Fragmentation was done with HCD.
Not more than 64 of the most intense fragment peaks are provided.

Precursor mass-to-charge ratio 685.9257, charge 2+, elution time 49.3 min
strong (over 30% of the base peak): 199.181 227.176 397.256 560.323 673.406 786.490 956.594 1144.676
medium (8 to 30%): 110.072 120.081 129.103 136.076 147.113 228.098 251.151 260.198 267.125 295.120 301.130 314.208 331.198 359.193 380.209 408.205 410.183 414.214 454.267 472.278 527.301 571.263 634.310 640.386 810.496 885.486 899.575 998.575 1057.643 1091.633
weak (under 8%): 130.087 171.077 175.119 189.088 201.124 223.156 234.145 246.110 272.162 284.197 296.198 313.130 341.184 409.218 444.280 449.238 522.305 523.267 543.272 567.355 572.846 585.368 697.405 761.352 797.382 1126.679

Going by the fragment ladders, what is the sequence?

At charge 2+, a precursor m/z of 685.9257 gives a neutral mass of 1369.837 Da.

y series, reading in from the C-terminus, initial value water plus a proton (19.018):
y1 147.113: +128.095 = K
y2 260.198: +113.085 = L/I
y3 397.256: +137.058 = H
y4 560.323: +163.067 = Y
y5 673.406: +113.083 = L/I
y6 786.490: +113.084 = L/I
y7 899.575: +113.085 = L/I
y8 956.594: +57.019 = G
y9 1057.643: +101.049 = T
y10 1144.676: +87.033 = S
Going from the last y ion to the whole peptide (MH+): 226.17 = maybe L/I + L/I

b ladder as read from the N-terminus, with a proton (1.007) as the base:
b2 227.176: +226.169 = maybe L/I + L/I
b3 314.208: +87.032 = S
b5 472.278: +158.070 = a gap (could be A + S, or G + T, in either order)
b6 585.368: +113.090 = L/I

Partial sequence: [226.169]STGLLLYHLK. Read L as L or I.

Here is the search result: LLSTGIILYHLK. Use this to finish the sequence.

LL accounts for the 226.169 gap (calc. 226.168).
Its calculated mass is 1369.833 Da, and the precursor gives 1369.837.

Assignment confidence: 0.99
Ions assigned: 110.072: imm H, 129.103: y1-H2O, 130.087: y1-NH3, 136.076: imm Y, 147.113: y1, 171.077: int(ST-H2O), 189.088: int(ST), 199.181: a2, 201.124: int(LS), 223.156: int(HL-CO), 227.176: b2, 228.098: int(STG-H2O), 246.110: int(STG), 251.151: int(HL), 260.198: y2, 272.162: int(TGI), 284.197: int(GII), 296.198: b3-H2O, 301.130: int(YH), 314.208: b3, 359.193: int(LSTG), 397.256: y3, 414.214: int(LYH), 444.280: a5, 454.267: b5-H2O, 472.278: b5, 527.301: int(ILYH), 560.323: y4, 567.355: b6-H2O, 572.846: y10++, 585.368: b6, 673.406: y5, 786.490: y6, 899.575: y7, 956.594: y8, 1057.643: y9, 1144.676: y10